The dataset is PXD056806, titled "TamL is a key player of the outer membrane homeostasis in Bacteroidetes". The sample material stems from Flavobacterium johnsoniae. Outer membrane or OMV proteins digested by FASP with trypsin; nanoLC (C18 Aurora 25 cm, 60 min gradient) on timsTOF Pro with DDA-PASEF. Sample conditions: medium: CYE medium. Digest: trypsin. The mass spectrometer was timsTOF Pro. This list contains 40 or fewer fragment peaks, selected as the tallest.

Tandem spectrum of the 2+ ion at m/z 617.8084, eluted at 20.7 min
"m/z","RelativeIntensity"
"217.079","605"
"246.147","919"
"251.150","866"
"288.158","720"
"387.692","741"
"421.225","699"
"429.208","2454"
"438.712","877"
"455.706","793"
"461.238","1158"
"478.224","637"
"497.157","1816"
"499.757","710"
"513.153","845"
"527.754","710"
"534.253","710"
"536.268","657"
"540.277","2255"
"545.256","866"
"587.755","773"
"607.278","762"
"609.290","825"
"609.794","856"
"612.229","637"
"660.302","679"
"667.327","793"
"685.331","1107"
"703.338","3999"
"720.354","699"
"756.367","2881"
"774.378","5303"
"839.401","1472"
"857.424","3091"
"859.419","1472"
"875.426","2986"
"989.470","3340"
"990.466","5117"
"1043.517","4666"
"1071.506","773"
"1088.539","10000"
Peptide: HLTSTYATNVQ, 0.99
Mass error: +2.7 ppm | Explained intensity: 61% | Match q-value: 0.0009 | Protein's organism: Flavobacterium johnsoniae | Neutral mass: 1233.602 Da | Peptide ends: one end was not made by the enzyme | Order taken from the database: H1-L2, T3-T5
Labelled peaks:
246.147  y2
251.150  b2
387.692  b7²⁺
429.208  b8-H2O²⁺
461.238  y4
540.277  b5
609.290  precursor-NH3²⁺
609.794  precursor-NH3²⁺ iso1
685.331  b6-H2O
703.338  b6
756.367  b7-H2O
774.378  b7
857.424  b8-H2O
875.426  b8
989.470  b9
1071.506  b10-NH3
1088.539  b10